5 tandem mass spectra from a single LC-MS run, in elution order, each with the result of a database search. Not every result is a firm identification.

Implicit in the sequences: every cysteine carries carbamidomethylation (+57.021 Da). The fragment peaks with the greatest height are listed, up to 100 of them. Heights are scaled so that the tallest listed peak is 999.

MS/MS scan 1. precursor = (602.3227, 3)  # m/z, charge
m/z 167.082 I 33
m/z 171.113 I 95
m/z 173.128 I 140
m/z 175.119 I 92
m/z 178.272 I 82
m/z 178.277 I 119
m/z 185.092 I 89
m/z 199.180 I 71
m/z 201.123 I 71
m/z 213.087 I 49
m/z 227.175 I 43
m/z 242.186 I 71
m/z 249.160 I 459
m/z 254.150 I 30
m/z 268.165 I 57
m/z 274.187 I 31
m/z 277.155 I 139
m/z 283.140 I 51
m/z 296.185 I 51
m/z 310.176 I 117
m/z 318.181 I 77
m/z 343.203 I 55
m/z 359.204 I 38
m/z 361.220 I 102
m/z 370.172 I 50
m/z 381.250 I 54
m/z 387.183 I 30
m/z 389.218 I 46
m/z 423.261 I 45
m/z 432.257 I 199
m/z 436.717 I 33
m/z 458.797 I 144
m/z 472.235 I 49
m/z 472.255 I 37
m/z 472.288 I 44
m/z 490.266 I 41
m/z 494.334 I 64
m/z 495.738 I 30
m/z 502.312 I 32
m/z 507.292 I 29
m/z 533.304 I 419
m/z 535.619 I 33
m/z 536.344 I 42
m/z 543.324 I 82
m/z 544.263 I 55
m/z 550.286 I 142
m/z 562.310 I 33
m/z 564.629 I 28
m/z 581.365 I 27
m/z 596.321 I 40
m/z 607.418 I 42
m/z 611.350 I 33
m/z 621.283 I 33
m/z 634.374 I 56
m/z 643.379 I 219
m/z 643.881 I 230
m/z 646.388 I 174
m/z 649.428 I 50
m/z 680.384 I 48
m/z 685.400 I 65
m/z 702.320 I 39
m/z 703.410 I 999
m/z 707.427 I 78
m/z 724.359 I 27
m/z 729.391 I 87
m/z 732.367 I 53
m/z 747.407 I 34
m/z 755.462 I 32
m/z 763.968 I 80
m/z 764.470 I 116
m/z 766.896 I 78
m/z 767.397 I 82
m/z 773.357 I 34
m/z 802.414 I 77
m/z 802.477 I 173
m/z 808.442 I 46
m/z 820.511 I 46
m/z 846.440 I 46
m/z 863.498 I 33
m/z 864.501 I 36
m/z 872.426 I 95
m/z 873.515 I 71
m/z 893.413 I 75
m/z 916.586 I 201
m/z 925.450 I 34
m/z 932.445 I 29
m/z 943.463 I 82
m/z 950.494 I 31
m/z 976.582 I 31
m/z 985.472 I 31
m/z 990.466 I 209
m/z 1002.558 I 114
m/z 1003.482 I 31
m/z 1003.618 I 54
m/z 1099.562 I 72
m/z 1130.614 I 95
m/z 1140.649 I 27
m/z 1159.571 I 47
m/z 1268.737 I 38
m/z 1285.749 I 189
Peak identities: none made
Best match: not identified

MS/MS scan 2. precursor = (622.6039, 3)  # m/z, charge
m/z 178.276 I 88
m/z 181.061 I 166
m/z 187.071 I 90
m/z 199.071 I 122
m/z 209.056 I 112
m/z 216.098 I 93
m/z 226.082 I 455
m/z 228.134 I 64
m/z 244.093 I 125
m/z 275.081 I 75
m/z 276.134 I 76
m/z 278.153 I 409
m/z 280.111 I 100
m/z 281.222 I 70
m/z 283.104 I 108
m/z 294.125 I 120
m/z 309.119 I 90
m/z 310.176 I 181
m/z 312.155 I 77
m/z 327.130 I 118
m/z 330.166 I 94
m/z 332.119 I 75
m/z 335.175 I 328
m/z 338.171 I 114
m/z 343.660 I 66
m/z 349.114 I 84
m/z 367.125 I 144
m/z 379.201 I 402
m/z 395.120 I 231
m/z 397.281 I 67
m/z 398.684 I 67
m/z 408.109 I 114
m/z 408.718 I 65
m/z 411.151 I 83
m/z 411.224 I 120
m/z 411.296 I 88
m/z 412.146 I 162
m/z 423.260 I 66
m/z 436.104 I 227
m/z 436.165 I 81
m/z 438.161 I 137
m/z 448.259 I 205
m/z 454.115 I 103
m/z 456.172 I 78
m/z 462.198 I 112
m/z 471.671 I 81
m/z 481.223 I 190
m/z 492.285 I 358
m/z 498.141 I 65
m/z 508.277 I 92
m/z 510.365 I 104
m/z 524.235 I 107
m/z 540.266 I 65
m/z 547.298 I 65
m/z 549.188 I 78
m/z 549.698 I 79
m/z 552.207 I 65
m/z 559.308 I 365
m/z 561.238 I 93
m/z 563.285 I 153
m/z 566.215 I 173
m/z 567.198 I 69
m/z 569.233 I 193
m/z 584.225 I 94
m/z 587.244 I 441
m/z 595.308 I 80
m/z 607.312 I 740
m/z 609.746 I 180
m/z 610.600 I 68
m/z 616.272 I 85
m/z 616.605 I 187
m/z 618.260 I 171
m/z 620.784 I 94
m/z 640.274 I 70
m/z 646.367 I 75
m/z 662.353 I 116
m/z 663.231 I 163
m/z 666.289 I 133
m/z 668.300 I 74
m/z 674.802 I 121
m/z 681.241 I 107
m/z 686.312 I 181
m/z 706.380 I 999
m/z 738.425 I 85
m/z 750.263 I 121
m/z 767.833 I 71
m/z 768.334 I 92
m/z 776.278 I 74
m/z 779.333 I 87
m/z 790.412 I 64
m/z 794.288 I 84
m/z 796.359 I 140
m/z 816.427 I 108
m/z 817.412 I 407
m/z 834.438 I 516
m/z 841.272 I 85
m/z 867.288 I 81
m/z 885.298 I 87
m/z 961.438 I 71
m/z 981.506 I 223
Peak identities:
| m/z | ion |
|---|---|
| 216.098 | a2 |
| 226.082 | b2-H2O |
| 244.093 | b2 |
| 278.153 | y2 |
| 312.155 | int DLT-H2O |
| 327.130 | b3-H2O |
| 330.166 | int DLT |
| 379.201 | y3 |
| 408.718 | y7-H2O^2 |
| 436.165 | int CFQ |
| 492.285 | y4 |
| 498.141 | b4 |
| 607.312 | y5 |
| 616.605 | precursor-H2O^3 |
| 706.380 | y6 |
| 816.427 | y7-H2O |
| 817.412 | y7-NH3 |
| 834.438 | y7 |
| 867.288 | b7-H2O |
| 885.298 | b7 |
| 981.506 | y8 |
Best match: ENTELNCFQVDLTMK plus an aluminium ion in place of three protons (+23.958 Da), site not determined (probable)
Species: Saccharomyces cerevisiae

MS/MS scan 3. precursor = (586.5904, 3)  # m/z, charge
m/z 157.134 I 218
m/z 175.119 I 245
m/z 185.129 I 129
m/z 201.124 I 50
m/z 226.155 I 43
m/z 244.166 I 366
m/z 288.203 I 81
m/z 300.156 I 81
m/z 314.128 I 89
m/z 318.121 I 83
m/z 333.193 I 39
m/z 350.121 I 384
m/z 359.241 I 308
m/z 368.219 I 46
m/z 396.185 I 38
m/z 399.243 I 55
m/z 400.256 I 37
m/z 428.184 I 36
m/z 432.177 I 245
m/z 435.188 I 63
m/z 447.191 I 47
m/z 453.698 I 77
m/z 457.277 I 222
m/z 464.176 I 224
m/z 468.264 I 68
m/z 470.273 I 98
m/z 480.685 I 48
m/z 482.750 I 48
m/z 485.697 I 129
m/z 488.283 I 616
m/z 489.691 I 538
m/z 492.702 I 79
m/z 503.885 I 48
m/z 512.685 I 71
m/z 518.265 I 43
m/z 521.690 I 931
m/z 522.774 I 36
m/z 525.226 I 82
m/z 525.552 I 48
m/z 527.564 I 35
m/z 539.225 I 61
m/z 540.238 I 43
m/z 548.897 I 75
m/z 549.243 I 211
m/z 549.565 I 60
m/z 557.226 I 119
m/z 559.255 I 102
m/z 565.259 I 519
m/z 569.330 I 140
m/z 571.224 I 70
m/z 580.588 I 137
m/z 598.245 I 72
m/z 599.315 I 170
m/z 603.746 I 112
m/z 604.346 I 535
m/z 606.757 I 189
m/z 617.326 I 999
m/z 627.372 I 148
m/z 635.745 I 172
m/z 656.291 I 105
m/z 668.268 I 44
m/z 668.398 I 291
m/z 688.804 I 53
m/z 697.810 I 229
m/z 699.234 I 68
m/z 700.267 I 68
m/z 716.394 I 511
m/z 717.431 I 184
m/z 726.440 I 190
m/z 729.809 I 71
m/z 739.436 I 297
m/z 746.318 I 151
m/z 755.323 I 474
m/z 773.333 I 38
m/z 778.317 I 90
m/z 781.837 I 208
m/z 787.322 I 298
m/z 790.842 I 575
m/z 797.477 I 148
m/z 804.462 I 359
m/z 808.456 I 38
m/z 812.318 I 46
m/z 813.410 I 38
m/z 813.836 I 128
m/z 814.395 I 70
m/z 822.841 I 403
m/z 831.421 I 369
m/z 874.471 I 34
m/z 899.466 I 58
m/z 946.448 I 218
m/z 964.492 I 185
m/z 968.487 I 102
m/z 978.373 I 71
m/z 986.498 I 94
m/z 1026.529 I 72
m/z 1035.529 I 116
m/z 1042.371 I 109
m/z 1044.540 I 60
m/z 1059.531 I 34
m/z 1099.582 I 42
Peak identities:
| m/z | ion |
|---|---|
| 157.134 | a2 |
| 175.119 | y1 |
| 185.129 | b2 |
| 288.203 | y2 |
| 300.156 | b3 |
| 359.241 | y3 |
| 447.191 | b4 |
| 470.273 | y4-H2O |
| 488.283 | y4 |
| 548.897 | y14^3 |
| 565.259 | precursor-CH4SO^3 |
| 580.588 | precursor-H2O^3 |
| 598.245 | y10-NH3^2 |
| 599.315 | y5-H2O |
| 606.757 | y10^2 |
| 617.326 | y5 |
| 656.291 | y11^2 |
| 697.810 | y12-CH4SO^2 |
| 699.234 | b6 |
| 716.394 | y6 |
| 729.809 | y12^2 |
| 755.323 | y13-CH4SO^2 |
| 778.317 | y13-H2O^2 |
| 787.322 | y13^2 |
| 790.842 | y14-CH4SO^2 |
| 812.318 | b7 |
| 813.410 | y7-H2O |
| 813.836 | y14-H2O^2 |
| 814.395 | y7-NH3 |
| 822.841 | y14^2 |
| 831.421 | y7 |
| 946.448 | y8 |
| 978.373 | b9-CH4SO |
| 1042.371 | b9 |
| 1059.531 | y9 |
Best match: LADM(ox)VDIDDVEEALR plus a calcium ion in place of two protons (+37.947 Da), site not determined (probable)
Species: Saccharomyces cerevisiae

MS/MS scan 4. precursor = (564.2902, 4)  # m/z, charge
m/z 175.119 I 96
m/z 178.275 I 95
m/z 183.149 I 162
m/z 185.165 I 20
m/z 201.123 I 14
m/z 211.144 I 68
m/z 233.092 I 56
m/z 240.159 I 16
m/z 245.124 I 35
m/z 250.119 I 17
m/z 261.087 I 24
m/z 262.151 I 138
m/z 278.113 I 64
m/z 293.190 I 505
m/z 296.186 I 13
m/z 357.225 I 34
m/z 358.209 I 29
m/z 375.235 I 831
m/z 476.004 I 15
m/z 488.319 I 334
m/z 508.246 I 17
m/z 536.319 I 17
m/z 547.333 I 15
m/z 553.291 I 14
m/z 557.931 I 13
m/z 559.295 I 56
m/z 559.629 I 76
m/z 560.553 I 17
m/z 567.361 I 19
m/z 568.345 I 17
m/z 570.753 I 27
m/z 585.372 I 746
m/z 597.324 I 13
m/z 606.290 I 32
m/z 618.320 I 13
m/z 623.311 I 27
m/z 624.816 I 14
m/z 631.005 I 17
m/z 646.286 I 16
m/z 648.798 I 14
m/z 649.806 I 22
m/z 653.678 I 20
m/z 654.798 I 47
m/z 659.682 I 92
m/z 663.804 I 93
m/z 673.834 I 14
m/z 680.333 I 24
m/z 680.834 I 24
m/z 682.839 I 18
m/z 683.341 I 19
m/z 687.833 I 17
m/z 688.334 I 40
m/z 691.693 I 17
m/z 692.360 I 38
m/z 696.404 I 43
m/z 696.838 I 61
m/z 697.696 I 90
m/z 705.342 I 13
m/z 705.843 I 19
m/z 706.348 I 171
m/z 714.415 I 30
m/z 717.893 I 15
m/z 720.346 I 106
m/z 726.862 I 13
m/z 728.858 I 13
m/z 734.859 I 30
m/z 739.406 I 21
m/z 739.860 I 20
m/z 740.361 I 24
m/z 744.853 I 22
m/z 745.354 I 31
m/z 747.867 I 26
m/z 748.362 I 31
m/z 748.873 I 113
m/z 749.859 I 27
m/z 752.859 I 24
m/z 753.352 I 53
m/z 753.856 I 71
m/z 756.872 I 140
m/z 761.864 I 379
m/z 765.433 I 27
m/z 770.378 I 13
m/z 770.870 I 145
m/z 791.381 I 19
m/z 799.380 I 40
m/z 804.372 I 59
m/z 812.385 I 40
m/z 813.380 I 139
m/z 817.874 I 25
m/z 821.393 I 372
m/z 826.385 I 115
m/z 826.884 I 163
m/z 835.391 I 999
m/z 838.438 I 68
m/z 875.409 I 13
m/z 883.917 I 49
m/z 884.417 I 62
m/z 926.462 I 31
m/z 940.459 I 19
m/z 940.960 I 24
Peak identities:
| m/z | ion |
|---|---|
| 175.119 | y1 |
| 183.149 | int LP-CO |
| 201.123 | int SL |
| 211.144 | int LP |
| 245.124 | y2-NH3 |
| 250.119 | a2 |
| 261.087 | b2-NH3 |
| 262.151 | y2 |
| 278.113 | b2 |
| 293.190 | y5^2 |
| 357.225 | y3-H2O |
| 358.209 | y3-NH3 |
| 375.235 | y3 |
| 488.319 | y4 |
| 567.361 | y5-H2O |
| 568.345 | y5-NH3 |
| 585.372 | y5 |
| 624.816 | y11-H2O^2 |
| 835.391 | y7-H2O |
| 838.438 | y15^2 |
Best match: YNSTLPLAQNVSLTEPILSR with a calcium ion in place of two protons (+37.947 Da) (unlocalised) (uncertain)

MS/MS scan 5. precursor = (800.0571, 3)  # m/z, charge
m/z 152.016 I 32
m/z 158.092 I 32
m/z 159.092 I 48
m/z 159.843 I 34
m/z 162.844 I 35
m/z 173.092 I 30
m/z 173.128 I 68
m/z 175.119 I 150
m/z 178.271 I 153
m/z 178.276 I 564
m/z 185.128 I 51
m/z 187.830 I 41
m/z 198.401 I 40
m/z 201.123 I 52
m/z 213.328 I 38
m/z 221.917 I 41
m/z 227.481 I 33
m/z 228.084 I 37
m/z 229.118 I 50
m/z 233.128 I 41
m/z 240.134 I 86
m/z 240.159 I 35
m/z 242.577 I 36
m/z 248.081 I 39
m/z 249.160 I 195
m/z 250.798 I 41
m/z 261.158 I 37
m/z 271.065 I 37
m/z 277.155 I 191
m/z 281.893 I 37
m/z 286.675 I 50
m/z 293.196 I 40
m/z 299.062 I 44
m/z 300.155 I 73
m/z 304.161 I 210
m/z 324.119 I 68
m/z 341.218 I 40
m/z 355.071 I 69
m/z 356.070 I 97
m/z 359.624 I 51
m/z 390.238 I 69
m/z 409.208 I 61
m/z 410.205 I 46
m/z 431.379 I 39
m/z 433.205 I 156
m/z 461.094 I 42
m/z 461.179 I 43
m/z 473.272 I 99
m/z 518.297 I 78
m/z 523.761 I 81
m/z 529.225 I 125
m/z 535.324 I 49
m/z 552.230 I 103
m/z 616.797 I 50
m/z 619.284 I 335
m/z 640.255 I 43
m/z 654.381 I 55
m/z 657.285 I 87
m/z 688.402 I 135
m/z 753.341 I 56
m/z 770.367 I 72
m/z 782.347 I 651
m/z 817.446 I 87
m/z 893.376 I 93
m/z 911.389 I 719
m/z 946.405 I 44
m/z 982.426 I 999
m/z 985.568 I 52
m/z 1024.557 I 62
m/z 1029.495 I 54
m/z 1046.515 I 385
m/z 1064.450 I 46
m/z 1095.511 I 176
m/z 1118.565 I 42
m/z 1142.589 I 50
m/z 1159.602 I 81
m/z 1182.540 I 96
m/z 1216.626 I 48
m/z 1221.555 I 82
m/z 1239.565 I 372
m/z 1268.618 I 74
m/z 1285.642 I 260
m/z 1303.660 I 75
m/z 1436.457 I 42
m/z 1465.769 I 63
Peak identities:
| m/z | ion |
|---|---|
| 158.092 | y1-NH3 |
| 159.092 | immonium W |
| 173.128 | int SL-CO |
| 175.119 | y1 |
| 185.128 | int LA |
| 201.123 | int SL |
| 229.118 | int DL |
| 249.160 | a2 |
| 277.155 | b2 |
| 300.155 | int K(ac)E |
| 304.161 | y2 |
| 390.238 | b3 |
| 433.205 | y3 |
| 518.297 | b4 |
| 523.761 | b8^2 |
| 529.225 | int K(ac)END |
| 619.284 | y4 |
| 688.402 | b5 |
| 782.347 | y5 |
| 817.446 | b6 |
| 893.376 | y6-H2O |
| 911.389 | y6 |
| 982.426 | y7 |
| 1029.495 | b8-NH3 |
| 1046.515 | b8 |
| 1095.511 | y8 |
| 1159.602 | b9 |
| 1182.540 | y9 |
| 1216.626 | b10 |
| 1221.555 | y10-H2O |
| 1239.565 | y10 |
| 1285.642 | b11-H2O |
| 1303.660 | b11 |
Best match: YLLQK(ac)ENDLGSLAEYWEER (secure)
Mods: acetylation on K5
Chemical formula: C108H160N26O36
Calculated monoisotopic mass: 2397.1489 Da
Error: +0.3 ppm
Matched intensity: 66%
Cleavages seen: 16 of 18
Species: Saccharomyces cerevisiae
Order taken from the database: Y1-L2, N7-D8

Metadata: Derived from Saccharomyces cerevisiae. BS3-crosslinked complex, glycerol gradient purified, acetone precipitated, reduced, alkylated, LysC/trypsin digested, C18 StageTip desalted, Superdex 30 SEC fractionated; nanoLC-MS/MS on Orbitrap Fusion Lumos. The protease here was trypsin. The peptides were measured on Orbitrap Fusion Lumos.